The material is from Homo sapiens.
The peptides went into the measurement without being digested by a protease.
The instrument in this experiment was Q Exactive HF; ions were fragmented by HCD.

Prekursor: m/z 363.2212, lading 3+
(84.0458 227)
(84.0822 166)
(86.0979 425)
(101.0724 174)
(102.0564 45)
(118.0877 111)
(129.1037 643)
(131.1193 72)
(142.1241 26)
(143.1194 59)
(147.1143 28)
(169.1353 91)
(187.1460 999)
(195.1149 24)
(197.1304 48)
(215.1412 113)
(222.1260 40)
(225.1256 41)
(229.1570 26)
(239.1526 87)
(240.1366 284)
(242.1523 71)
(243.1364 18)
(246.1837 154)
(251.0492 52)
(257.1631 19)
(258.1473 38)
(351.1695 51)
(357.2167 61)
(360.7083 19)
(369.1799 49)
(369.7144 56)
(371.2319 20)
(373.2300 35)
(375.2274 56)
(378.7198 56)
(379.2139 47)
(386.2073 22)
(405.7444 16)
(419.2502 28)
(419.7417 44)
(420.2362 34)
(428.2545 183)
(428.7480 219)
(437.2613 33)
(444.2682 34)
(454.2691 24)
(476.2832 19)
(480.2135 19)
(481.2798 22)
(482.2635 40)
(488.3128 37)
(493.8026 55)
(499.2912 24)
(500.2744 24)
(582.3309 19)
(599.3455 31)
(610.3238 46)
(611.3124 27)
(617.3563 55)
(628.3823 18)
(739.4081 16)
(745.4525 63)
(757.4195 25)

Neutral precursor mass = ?
The neutral mass is 1086.642 Da, from (m/z − 1.00728) × 3.

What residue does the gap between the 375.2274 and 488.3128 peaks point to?
Delta = 113.0854; match: leucine or isoleucine (L/I) (residue mass 113.0841).

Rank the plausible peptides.
TLQKEIEKV
Conf.: 0.99
Competing matches: none

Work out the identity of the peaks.
187.1460: a2, 86.0979: imm(L/I), 240.1366: internal KE-H2O, 84.0458: imm(E-H2O), 428.7480: y7-NH3++, 428.2545: y7-H2O++, 101.0724: imm(Q), 84.0822: imm(K-NH3), 246.1837: y2, 215.1412: b2, 118.0877: y1, 242.1523: internal LQ, 745.4525: y6, 357.2167: b6++, 375.2274: y3, 493.8026: y8++, 617.3563: y5, 197.1304: b2-H2O, 102.0564: imm(E), 225.1256: internal EI-H2O, 258.1473: internal KE, 488.3128: y4, 373.2300: y6++, 437.2613: y7++, 599.3455: y5-H2O, 229.1570: y2-NH3, 454.2691: b4-NH3, 499.2912: internal LQKE, 500.2744: internal KEIE, 386.2073: internal QKE, 371.2319: internal KEI, 257.1631: internal QK, 582.3309: b5-H2O, 243.1364: internal EI

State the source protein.
Uveal autoantigen with coiled-coil domains and ankyrin repeats (UACA, Q9BZF9), residues 714 to 722.